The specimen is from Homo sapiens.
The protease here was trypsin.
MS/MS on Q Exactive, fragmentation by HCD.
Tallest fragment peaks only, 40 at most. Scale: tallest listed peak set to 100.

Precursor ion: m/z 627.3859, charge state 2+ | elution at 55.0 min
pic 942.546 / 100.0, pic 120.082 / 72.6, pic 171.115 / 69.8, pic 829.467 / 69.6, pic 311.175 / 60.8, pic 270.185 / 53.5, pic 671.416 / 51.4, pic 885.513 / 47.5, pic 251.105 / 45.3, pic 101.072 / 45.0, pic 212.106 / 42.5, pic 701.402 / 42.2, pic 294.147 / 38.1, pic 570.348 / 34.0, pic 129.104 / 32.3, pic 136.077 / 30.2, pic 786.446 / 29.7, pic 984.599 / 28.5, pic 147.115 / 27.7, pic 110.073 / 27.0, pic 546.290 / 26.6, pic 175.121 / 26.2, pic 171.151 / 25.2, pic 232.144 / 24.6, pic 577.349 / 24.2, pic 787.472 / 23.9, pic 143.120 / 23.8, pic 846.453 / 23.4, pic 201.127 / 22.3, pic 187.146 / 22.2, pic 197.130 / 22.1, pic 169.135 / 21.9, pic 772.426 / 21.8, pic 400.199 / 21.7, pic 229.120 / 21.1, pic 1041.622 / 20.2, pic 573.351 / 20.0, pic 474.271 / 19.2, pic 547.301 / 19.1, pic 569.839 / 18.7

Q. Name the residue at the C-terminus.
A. Lysine [K].

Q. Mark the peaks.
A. b2 = 171.115, b3 = 270.185, y6 = 671.416, y8 = 885.513, imm Q = 101.072, y1-H2O = 129.104, y7 = 786.446, y1 = 147.115, a2 = 143.120

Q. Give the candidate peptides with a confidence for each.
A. VAVVVDPIQSVK (near certain)

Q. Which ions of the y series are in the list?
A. y1, y6, y7 and y8.

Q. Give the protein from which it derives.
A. 26S proteasome non-ATPase regulatory subunit 14 (PSMD14, O00487), residues 141 to 152.

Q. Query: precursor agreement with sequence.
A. theoretical_mz=627.3768; error=+14.5 ppm.

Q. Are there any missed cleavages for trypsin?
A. Zero.